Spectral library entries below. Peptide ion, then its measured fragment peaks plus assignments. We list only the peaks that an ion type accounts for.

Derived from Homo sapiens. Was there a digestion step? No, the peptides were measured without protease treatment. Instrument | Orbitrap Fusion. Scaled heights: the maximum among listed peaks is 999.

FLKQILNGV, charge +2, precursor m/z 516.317
84.0806 113 imm. K-NH3; 86.0965 999 imm. L/I; 120.0810 246 imm. F; 175.1080 82 y2+; 233.1653 121 a2+; 630.3986 131 b5+; 743.4843 116 b6+; 754.4476 88 y7-NH3+;
771.4722 180 y7+; 857.5248 107 b7+
Probability: 99%

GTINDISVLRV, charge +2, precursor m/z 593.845
86.0951 598 imm. L/I; 254.1506 171 b3-H2O+; 272.1615 177 b3+; 535.3069 192 b10++; 573.3752 770 y5+; 686.4603 495 y6+; 801.4872 431 y7+; 915.5301 999 y8+;
1028.6129 148 y9+
Probability: 99%

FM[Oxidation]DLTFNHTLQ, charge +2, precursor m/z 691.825
110.0708 23 imm. H; 120.0804 73 imm. F; 147.0761 42 y1+; 231.1129 25 b2-CH4SO+; 295.1111 21 b2+; 346.1393 16 b3-CH4SO+; 410.1382 46 b3+; 612.3096 18 y5+;
759.3797 19 y6+; 860.4249 47 y7+; 973.5112 11 y8+; 1088.5345 56 y9+; 1236.5717 45 b10+; 1382.6437 999 precursor+
Probability: 99%

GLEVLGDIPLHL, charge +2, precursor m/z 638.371
102.0549 45 imm. E; 110.0709 87 imm. H; 143.1175 202 a2+; 171.1125 216 b2+; 251.1495 42 y2-H2O+; 269.1609 186 y2+; 286.1396 44 int LGD; 300.1553 224 b3+;
348.2022 74 int PLH; 371.2274 52 a4+; 382.2454 30 y3+; 399.2241 175 b4+; 479.2980 511 y4+; 484.3110 46 a5+; 512.3085 293 b5+; 553.3186 67 y10++;
592.3832 155 y5+; 707.4064 75 y6+; 764.4308 789 y7+; 797.4388 312 b8+; 877.5139 483 y8+; 976.5823 152 y9+; 1105.6327 79 y10+; 1275.7295 999 precursor+
Probability: 99%